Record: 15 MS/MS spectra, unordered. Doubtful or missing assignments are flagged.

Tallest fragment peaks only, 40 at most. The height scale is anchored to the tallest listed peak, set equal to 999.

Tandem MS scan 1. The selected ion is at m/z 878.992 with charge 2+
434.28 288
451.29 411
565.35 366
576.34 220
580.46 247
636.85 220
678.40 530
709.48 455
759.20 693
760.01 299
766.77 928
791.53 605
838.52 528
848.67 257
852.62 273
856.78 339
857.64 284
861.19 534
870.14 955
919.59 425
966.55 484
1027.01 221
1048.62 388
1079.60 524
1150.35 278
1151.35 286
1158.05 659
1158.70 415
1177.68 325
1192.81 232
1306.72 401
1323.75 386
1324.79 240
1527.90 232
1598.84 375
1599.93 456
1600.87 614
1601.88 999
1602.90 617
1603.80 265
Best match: [TMTpro]-EMLLQEEEK[TMTpro] (prob. 99%)
Modifications: a TMTpro tag on the N-terminus and a TMTpro tag on K9
Formula: C64[13C]14H131N13[15N]4O25S
Monoisotopic mass: 1755.9574 Da
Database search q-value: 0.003
From protein: TBC1 domain family member 31 (TBC1D31, Q96DN5)
Protein positions: 742-750
Protein's organism: Homo sapiens
Observed mass: 1755.969 Da
Stretches of unproven order: none
Ion assignments:
mz,ion
434.28,b1
451.29,y1
565.35,b2
580.46,y2
678.40,b3
709.48,y3
791.53,b4
838.52,y4
870.14,precursor-H2O++
919.59,b5
966.55,y5
1048.62,b6
1079.60,y6
1177.68,b7
1192.81,y7
1306.72,b8
1323.75,y8
1324.79,y8 M+1

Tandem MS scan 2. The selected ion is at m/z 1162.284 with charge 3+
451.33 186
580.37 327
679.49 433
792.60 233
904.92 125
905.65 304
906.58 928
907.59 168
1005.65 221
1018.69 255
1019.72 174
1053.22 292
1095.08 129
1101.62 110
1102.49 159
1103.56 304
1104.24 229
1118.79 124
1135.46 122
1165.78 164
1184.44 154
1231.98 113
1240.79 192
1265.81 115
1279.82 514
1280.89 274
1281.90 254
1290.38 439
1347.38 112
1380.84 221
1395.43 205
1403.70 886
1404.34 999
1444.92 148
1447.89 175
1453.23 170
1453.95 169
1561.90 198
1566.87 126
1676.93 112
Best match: [TMTpro]-LVQFLLM[Oxidation]NPANDGGQWDM[Oxidation]LVNIVEK[TMTpro] (prob. 99%)
Modifications: a TMTpro tag on the N-terminus, oxidation on M7, oxidation on M18 and a TMTpro tag on K25
Formula: C144[13C]14H252N34[15N]4O45S2
Monoisotopic mass: 3483.8391 Da
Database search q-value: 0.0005
From protein: Bleomycin hydrolase (BLMH, Q13867)
Protein positions: 132-156
Protein's organism: Homo sapiens
Observed mass: 3483.830 Da
Stretches of unproven order: L1-L5, P9-A10, G13-Q15
Ion assignments:
mz,ion
451.33,y1
580.37,y2
679.49,y3
792.60,y4
904.92,y13++
905.65,b5
906.58,y5
907.59,y5 M+1
1005.65,y6
1018.69,b6
1053.22,b16++
1101.62,b17-H2O++
1103.56,y17++
1118.79,y7
1165.78,b7
1184.44,b18++
1240.79,b19++
1265.81,y8
1279.82,b8
1280.89,b8 M+1
1290.38,b20++
1347.38,y21++ or b21++
1380.84,y9
1403.70,b22++
1447.89,b10
1453.23,b23++
1561.90,b11
1566.87,y10
1676.93,b12

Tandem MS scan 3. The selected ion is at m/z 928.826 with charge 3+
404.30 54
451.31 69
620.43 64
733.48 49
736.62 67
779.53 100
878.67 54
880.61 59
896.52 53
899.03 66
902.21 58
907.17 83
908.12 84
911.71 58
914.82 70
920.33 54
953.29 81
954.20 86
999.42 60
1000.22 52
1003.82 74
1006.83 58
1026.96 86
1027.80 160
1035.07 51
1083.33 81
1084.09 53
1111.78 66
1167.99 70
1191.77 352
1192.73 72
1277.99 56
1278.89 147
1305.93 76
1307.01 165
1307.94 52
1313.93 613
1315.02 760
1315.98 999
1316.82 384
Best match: [TMTpro]-VSELFGGC[Carbamidomethyl]C[Carbamidomethyl]RPGGGPAVGGTLK[TMTpro] (prob. 90%)
Modifications: a TMTpro tag on the N-terminus, carbamidomethylation on C8, carbamidomethylation on C9 and a TMTpro tag on K22
Formula: C108[13C]14H200N30[15N]4O35S2
Monoisotopic mass: 2783.4708 Da
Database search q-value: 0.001
From protein: GTP-binding protein 2 (GTPBP2, Q9BX10)
Protein positions: 5-26
Protein's organism: Homo sapiens
Observed mass: 2783.456 Da
Stretches of unproven order: S2-E3, G6-R10, P11-A16, G18-L21
Ion assignments:
mz,ion
404.30,b1
451.31,y1
620.43,b3
733.48,b4
779.53,y5
878.67,y6
880.61,b5
953.29,y17++
954.20,b16++
1003.82,b17++
1026.96,y18++
1083.33,y19++
1167.99,b21++
1315.02,y12

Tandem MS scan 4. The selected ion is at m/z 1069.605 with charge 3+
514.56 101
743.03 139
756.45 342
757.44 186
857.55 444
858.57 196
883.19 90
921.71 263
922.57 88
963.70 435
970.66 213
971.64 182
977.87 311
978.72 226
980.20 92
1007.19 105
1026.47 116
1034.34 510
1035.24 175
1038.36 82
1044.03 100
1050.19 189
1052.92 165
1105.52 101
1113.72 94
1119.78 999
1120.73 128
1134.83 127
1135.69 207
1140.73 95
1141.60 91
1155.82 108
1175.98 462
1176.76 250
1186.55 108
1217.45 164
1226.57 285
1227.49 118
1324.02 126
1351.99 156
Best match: [TMTpro]-YLVLEPDAHAAVQELLAVLTPVTNVAR (prob. 90%)
Modifications: a TMTpro tag on the N-terminus
Formula: C140[13C]7H241N35[15N]2O42
Monoisotopic mass: 3205.8035 Da
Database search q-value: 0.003
From protein: Serine/threonine-protein kinase 11-interacting protein (STK11IP, Q8N1F8)
Protein positions: 630-656
Protein's organism: Homo sapiens
Observed mass: 3205.793 Da
Stretches of unproven order: Y1-A11, V12-L15, A17-V18, P21-R27
Ion assignments:
mz,ion
743.03,b11++
756.45,y7
757.44,y7 M+1
857.55,y8
858.57,y8 M+1
970.66,y9
977.87,b15++
1034.34,b16++
1140.73,y11
1175.98,b19++
1217.45,b20-H2O++
1226.57,b20++

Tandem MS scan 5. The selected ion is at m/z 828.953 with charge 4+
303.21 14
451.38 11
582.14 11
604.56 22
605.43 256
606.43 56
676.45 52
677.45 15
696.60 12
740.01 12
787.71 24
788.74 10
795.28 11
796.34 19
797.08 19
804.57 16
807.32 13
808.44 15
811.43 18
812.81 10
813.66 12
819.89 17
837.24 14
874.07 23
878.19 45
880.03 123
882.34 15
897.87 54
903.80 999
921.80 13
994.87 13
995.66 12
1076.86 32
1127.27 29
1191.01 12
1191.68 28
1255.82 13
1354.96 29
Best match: [TMTpro]-K[TMTpro]PQTVAASSIYSM[Oxidation]YTQQQAPGK[TMTpro] (prob. 99%)
Modifications: a TMTpro tag on the N-terminus, a TMTpro tag on K1, oxidation on M13 and a TMTpro tag on K22
Formula: C128[13C]21H241N31[15N]6O44S
Monoisotopic mass: 3311.8005 Da
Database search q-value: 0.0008
From protein: Apoptosis-stimulating of p53 protein 2 (TP53BP2, Q13625)
Protein positions: 600-621
Protein's organism: Homo sapiens
Observed mass: 3311.783 Da
Stretches of unproven order: K1-Y11, S12-Y14, P20-K22
Ion assignments:
mz,ion
605.43,y3
606.43,y3 M+1
676.45,y4
677.45,y4 M+1
878.19,b11++
880.03,b18+++
903.80,b19+++
1076.86,b14++
1127.27,b15++
1354.96,b19++

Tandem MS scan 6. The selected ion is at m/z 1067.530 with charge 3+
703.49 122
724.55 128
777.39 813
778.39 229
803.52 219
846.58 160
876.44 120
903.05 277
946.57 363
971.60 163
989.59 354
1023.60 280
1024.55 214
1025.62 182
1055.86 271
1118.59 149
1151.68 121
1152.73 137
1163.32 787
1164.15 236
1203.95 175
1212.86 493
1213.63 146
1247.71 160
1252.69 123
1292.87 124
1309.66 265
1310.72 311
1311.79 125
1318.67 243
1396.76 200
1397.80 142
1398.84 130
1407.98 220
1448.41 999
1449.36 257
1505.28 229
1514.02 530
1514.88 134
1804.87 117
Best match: [TMTpro]-AENIASVEEAEEDLSGTQFVC[Carbamidomethyl]ETVIR (prob. 90%)
Modifications: a TMTpro tag on the N-terminus and carbamidomethylation on C21
Formula: C129[13C]7H219N33[15N]2O51S
Monoisotopic mass: 3199.5515 Da
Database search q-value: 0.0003
From protein: Next to BRCA1 gene 1 protein (NBR1, Q14596)
Protein positions: 630-655
Protein's organism: Homo sapiens
Observed mass: 3199.568 Da
Stretches of unproven order: A1-A5, S6-V7, E12-D13, E22-T23, V24-I25
Ion assignments:
mz,ion
724.55,b11++
777.39,y6
778.39,y6 M+1
803.52,b5
846.58,b13++
876.44,y7
903.05,b14++
946.57,b15++
971.60,b7-H2O
989.59,b7
1023.60,y8
1024.55,y8 M+1
1118.59,b8
1151.68,y9
1163.32,b19++
1212.86,b20++
1247.71,b9
1252.69,y10
1292.87,b21++
1309.66,y11
1318.67,b10
1396.76,y12
1397.80,y12 M+1
1407.98,b23++
1448.41,b24-H2O++
1514.02,b25++
1804.87,b14

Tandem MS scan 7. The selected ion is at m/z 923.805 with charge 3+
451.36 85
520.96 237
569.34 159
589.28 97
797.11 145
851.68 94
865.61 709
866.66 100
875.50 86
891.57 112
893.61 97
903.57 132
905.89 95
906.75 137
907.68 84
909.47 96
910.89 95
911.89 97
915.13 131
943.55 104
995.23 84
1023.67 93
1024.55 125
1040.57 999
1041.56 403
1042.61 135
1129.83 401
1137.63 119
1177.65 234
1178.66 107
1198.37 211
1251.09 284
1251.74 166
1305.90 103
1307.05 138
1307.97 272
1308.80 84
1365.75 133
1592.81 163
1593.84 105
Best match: [TMTpro]-SSPETSMLLDQVHPPINEDSLR (prob. 90%)
Modifications: a TMTpro tag on the N-terminus
Formula: C112[13C]7H194N30[15N]2O41S
Monoisotopic mass: 2768.3975 Da
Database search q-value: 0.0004
From protein: C2 domain-containing protein 3 (C2CD3, Q4AC94)
Protein positions: 338-359
Protein's organism: Homo sapiens
Observed mass: 2768.393 Da
Stretches of unproven order: S1-S6, L9-D10, Q11-V12, P15-D19, S20-R22
Ion assignments:
mz,ion
451.36,a2
520.96,y9++
569.34,b8++
589.28,y10++
797.11,b12++
865.61,b13++
875.50,b6-H2O
893.61,b6
943.55,y8
1024.55,b7
1040.57,y9
1041.56,y9 M+1
1137.63,b8
1177.65,y10
1178.66,y10 M+1
1198.37,b19++
1365.75,b10
1592.81,b12
1593.84,b12 M+1

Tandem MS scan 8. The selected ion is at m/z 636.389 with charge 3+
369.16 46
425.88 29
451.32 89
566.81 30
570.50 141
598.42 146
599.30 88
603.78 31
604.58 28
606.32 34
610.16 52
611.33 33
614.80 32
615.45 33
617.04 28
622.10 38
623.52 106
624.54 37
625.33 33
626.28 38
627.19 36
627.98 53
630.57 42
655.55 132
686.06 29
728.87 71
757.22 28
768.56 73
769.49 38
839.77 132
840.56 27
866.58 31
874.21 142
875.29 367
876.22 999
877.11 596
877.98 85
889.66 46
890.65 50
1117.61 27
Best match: [TMTpro]-K[TMTpro]LC[Carbamidomethyl]EGIFK[TMTpro] (prob. 90%)
Modifications: a TMTpro tag on the N-terminus, a TMTpro tag on K1, carbamidomethylation on C3 and a TMTpro tag on K8
Formula: C69[13C]21H150N14[15N]6O21S
Monoisotopic mass: 1906.1532 Da
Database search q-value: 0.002
From protein: Chaperone Ric-8B (RIC8B, Q9NVN3)
Protein positions: 45-52
Protein's organism: Homo sapiens
Observed mass: 1906.145 Da
Stretches of unproven order: K1-L2, C3-E4, G5-I6
Ion assignments:
mz,ion
425.88,b2++
451.32,y1
570.50,b4++
598.42,y2
630.57,precursor-H2O+++
655.55,b6++
728.87,b7++
768.56,y4
769.49,y4 M+1

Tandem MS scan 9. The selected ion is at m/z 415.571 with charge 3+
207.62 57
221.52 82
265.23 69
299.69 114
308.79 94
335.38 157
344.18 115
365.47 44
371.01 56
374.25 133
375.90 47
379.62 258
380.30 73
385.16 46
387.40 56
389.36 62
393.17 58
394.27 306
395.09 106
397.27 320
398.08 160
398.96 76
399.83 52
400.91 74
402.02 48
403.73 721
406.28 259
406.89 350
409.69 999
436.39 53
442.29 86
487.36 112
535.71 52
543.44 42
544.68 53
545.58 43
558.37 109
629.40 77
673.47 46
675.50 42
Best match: [TMTpro]-HSSAALAQR (prob. 99%)
Modifications: a TMTpro tag on the N-terminus
Formula: C46[13C]7H90N16[15N]2O16
Monoisotopic mass: 1243.6958 Da
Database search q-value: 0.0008
From protein: Histone-lysine N-methyltransferase EHMT1 (EHMT1, Q9H9B1)
Protein positions: 1265-1273
Protein's organism: Homo sapiens
Observed mass: 1243.691 Da
Stretches of unproven order: A7-R9
Ion assignments:
mz,ion
265.23,b2++
308.79,b3++
335.38,b4-H2O++
344.18,b4++
374.25,y3
379.62,b5++
409.69,precursor-H2O+++
436.39,b6++
442.29,b1
487.36,y4
558.37,y5
629.40,y6

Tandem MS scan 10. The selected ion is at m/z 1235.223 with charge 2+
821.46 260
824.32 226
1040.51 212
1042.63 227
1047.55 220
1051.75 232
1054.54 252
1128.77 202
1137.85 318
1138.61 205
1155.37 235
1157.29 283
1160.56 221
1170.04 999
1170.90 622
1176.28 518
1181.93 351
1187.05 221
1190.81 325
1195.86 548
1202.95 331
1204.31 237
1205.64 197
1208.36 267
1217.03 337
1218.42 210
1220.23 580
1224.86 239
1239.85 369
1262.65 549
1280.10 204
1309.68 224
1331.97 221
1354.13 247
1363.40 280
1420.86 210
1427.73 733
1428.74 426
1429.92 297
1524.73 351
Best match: [TMTpro]-LTEADAYLQILIEQLK[TMTpro] (prob. 70%)
Observed mass: 2468.431 Da
Ion assignments:
mz,ion
821.46,y4
1040.51,a7
1047.55,y6
1160.56,y7
1309.68,b9

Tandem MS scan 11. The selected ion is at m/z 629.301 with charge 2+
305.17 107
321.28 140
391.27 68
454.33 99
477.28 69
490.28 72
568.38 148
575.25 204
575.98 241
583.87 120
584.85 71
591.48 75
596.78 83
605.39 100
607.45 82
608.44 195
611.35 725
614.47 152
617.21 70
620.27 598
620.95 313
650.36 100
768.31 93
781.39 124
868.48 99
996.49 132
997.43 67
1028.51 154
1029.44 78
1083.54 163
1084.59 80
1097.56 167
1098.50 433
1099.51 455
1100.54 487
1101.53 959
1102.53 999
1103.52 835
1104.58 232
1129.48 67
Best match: [TMTpro]-GQC[Carbamidomethyl]MSGASR (prob. 99%)
Modifications: a TMTpro tag on the N-terminus and carbamidomethylation on C3
Formula: C42[13C]7H85N15[15N]2O17S2
Monoisotopic mass: 1256.5926 Da
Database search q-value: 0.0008
From protein: A-kinase anchor protein 8-like (AKAP8L, Q9ULX6)
Protein positions: 209-217
Protein's organism: Homo sapiens
Observed mass: 1256.587 Da
Stretches of unproven order: G1-Q2, G6-A7
Ion assignments:
mz,ion
477.28,y5
490.28,b2
608.44,y6
620.27,precursor-H2O++
650.36,b3
768.31,y7
781.39,b4
868.48,b5
996.49,b7
997.43,b7 M+1
1083.54,b8
1084.59,b8 M+1

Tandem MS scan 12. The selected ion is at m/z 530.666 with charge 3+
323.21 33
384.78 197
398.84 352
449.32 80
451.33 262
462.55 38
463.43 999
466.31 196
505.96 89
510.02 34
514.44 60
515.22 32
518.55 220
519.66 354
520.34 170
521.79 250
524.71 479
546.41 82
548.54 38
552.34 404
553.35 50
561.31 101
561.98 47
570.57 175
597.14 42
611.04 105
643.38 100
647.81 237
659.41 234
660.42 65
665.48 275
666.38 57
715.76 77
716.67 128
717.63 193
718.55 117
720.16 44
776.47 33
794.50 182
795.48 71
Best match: [TMTpro]-LQLHELTK[TMTpro] (prob. 99%)
Modifications: a TMTpro tag on the N-terminus and a TMTpro tag on K8
Formula: C60[13C]14H126N14[15N]4O19
Monoisotopic mass: 1588.9798 Da
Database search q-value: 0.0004
Observed mass: 1588.976 Da
Stretches of unproven order: L1-Q2
Ion assignments:
mz,ion
398.84,b4++
451.33,y1
463.43,b5++
466.31,y5++
519.66,b6++
524.71,precursor-H2O+++
546.41,b2
552.34,y2
553.35,y2 M+1
561.31,b7-H2O++
570.57,b7++
659.41,b3
660.42,b3 M+1
665.48,y3
666.38,y3 M+1
776.47,y4-H2O
794.50,y4
795.48,y4 M+1

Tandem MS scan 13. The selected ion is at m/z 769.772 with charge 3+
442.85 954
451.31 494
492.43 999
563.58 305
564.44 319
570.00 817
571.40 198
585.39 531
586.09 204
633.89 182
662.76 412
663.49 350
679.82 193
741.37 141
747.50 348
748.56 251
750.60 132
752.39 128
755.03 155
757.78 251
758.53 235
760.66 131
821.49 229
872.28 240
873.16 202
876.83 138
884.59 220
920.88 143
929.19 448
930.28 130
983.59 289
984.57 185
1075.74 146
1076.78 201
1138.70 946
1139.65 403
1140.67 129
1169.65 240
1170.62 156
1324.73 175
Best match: [TMTpro]-TEIVHVWPGTDGFLK[TMTpro] (prob. 99%)
Modifications: a TMTpro tag on the N-terminus and a TMTpro tag on K15
Formula: C96[13C]14H169N21[15N]4O28
Monoisotopic mass: 2306.2920 Da
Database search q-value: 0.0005
From protein: Zinc finger FYVE domain-containing protein 1 (ZFYVE1, Q9HBF4)
Protein positions: 537-551
Protein's organism: Homo sapiens
Observed mass: 2306.294 Da
Stretches of unproven order: T1-V4, T10-F13
Ion assignments:
mz,ion
442.85,b5++
451.31,y1
492.43,b6++
564.44,y2
570.00,y8++
585.39,b7++
633.89,b8++
662.76,y9++ or b9++
747.50,b4
750.60,y4-H2O
821.49,y12-H2O++
884.59,b5
929.19,b14++
983.59,b6
984.57,y6
1138.70,y8
1139.65,y8 M+1
1169.65,b7
1170.62,b7 M+1
1324.73,y9

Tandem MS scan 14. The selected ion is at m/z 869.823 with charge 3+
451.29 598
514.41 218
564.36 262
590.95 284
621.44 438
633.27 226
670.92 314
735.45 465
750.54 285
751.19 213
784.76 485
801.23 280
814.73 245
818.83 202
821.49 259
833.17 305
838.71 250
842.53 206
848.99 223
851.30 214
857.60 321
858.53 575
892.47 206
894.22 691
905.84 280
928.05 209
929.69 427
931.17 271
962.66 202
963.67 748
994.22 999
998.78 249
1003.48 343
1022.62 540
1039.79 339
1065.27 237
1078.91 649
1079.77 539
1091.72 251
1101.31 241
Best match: [TMTpro]-TSQDLIHQLEVFAAEGLK[TMTpro] (prob. 99%)
Modifications: a TMTpro tag on the N-terminus and a TMTpro tag on K18
Formula: C105[13C]14H193N25[15N]4O35
Monoisotopic mass: 2606.4565 Da
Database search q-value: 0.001
From protein: Alpha-catulin (CTNNAL1, Q9UBT7)
Protein positions: 619-636
Protein's organism: Homo sapiens
Observed mass: 2606.447 Da
Stretches of unproven order: T1-I6, H7-L9
Ion assignments:
mz,ion
451.29,y1
564.36,y2
621.44,y3
670.92,b9++
735.45,b10++
750.54,y4
784.76,b11++
821.49,y5
858.53,b12++
892.47,y6
894.22,b13++
929.69,b14++
962.66,b6
994.22,y15++ or b15++
1022.62,b16++
1039.79,y7
1078.91,b17++

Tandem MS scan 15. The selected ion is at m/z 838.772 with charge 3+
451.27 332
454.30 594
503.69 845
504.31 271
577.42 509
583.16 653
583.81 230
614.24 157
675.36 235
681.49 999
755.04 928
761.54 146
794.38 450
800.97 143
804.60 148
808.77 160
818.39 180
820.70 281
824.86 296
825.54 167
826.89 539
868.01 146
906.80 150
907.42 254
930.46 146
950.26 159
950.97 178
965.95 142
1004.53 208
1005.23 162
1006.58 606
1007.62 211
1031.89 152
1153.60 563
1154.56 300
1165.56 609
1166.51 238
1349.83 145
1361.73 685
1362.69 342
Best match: [TMTpro]-TMEQIVFPVPNIC[Carbamidomethyl]EYLTR (prob. 90%)
Modifications: a TMTpro tag on the N-terminus and carbamidomethylation on C13
Formula: C107[13C]7H181N25[15N]2O32S2
Monoisotopic mass: 2513.2983 Da
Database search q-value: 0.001
From protein: Inositol 1,4,5-trisphosphate-gated calcium channel ITPR2 (ITPR2, Q14571)
Protein positions: 2157-2174
Protein's organism: Homo sapiens
Observed mass: 2513.294 Da
Stretches of unproven order: T1-Q4, P8-V9, P10-R18
Ion assignments:
mz,ion
577.42,b7++
583.16,y9++
675.36,b9++
681.49,y11++ or y5
755.04,y12++
794.38,b4
804.60,y13++
907.42,b5
1006.58,b6
1007.62,b6 M+1
1153.60,b7
1154.56,b7 M+1
1165.56,y9
1166.51,y9 M+1
1349.83,b9
1361.73,y11
1362.69,y11 M+1

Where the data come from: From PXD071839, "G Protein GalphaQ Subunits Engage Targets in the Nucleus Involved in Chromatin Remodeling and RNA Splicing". Material from Homo sapiens was analysed. Sample conditions: strain: HEK293A; material: cells; extract: streptavidin pulldown of biotinylated proteins; multiplexed conditions: Galphaq(Q209L)-TurboID, Galphaq(wild type)-TurboID, TurboID-CaaX control. Proteins were cut into peptides with trypsin. Spectra were acquired by CID fragmentation; the instrument was Orbitrap Fusion. Fragment tolerance: 0.5 m/z.